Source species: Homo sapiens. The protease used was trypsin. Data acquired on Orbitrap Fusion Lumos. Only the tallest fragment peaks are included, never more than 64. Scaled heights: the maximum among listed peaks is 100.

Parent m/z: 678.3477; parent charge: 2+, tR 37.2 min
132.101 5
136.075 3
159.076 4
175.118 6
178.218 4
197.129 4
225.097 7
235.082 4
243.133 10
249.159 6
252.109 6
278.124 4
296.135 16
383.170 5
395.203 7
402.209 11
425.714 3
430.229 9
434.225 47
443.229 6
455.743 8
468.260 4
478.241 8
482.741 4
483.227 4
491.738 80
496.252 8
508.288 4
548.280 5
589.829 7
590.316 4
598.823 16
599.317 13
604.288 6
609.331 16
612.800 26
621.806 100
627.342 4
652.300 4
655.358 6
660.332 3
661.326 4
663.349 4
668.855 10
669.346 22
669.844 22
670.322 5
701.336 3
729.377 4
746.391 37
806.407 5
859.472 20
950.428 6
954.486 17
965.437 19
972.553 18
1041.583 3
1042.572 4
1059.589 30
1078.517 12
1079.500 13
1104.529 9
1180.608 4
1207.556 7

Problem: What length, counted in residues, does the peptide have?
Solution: Length: 12 residues.

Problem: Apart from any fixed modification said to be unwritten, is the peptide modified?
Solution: No modifications to list.

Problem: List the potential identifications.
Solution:
1. ASSRPRPDDLEI - 0.99

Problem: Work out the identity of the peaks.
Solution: y1 = 132.101; b2 = 159.076; y2-18 = 243.133; b4 = 402.209; b8-17^2 = 425.714; b8^2 = 434.225; b9-17^2 = 483.227; b9^2 = 491.738; b10^2 = 548.280; y10^2 = 599.317; b11^2 = 612.800; b6 = 655.358; p-18^2 = 669.346; p-18^2 13C = 669.844; y6 = 701.336; y8 = 954.486; b9-17 = 965.437; b10-17 = 1078.517; b11-17 = 1207.556
Probably mixed in: TGHSLLHTLYGR [z=2] - y1 = 175.118; b3 = 296.135; y3 = 395.203; b5 = 496.252; y4 = 508.288; b6 = 609.331; b7 = 746.391; y7 = 859.472; y9 = 1059.589; b11 = 1180.608